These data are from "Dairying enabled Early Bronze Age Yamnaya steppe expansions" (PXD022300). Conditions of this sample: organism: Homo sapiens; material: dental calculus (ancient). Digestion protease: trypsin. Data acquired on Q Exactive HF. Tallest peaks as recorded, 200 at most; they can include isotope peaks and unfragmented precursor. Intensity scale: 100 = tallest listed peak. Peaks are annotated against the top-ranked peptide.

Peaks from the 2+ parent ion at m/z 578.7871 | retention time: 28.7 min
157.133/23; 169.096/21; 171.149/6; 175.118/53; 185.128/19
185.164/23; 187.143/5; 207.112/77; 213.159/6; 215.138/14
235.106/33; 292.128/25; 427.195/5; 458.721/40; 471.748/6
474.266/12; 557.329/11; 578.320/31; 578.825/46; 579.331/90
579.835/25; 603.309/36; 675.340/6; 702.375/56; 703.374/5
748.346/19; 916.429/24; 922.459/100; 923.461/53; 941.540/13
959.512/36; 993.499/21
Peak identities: [(175.118, "y1"), (207.112, "a2"), (235.106, "b2"), (292.128, "b3"), (474.266, "y4"), (603.309, "y5"), (702.375, "y6"), (703.374, "y6 13C"), (922.459, "y8"), (923.461, "y8 13C"), (993.499, "y9")]
Likeliest peptide: YAGYVEVAER (confidence 0.99)
Formula: C52H77N13O17
Theoretical neutral mass: 1155.5560 Da
Precursor mass error: +3.1 ppm
Precursor neutral mass: 1155.560 Da
Stretches of unproven order: V7-E9